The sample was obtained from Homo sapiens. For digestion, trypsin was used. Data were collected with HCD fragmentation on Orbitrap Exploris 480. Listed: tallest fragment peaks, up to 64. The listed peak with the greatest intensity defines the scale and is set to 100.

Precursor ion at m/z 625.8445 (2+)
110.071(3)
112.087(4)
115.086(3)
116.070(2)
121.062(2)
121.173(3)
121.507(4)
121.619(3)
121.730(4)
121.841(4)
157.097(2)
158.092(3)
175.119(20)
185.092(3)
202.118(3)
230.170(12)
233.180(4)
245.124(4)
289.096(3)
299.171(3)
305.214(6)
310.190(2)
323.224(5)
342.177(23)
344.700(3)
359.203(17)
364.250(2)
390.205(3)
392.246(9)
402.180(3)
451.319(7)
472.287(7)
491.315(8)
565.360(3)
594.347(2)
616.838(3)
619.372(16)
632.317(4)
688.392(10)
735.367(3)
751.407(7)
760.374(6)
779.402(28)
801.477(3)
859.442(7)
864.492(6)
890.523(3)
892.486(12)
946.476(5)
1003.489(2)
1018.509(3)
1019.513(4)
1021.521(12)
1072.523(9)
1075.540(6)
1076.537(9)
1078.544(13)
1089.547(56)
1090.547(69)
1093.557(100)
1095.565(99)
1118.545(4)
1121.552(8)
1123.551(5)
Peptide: (+304.21)-SVQC(+57.02)LPSR
Conf.: 0.99
PTMs: a TMTpro tag on the N-terminus and carbamidomethylation on C4
Formula: C46[13C]7H92N14[15N]2O16S
Calculated monoisotopic mass: 1249.6773 Da
Precursor mass error: -2.3 ppm
Matched intensity: 28%
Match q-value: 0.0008
Taxon: Homo sapiens
Precursor neutral mass: 1249.674 Da
Order taken from the database: P6-S7
Ions assigned: 112.087 (Imm-R-NH3) | 158.092 (y1-NH3) | 175.119 (y1) | 245.124 (y2-NH3) | 305.214 (cleaved tag) | 342.177 (y3-NH3) | 359.203 (y3) | 364.250 (a1) | 392.246 (b1) | 402.180 (int(QC(+57.02)L)) | 472.287 (y4) | 491.315 (b2) | 616.838 (prec-H2O++) | 619.372 (b3) | 632.317 (y5) | 751.407 (a4) | 760.374 (y6) | 779.402 (b4) | 859.442 (y7) | 864.492 (a5) | 892.486 (b5)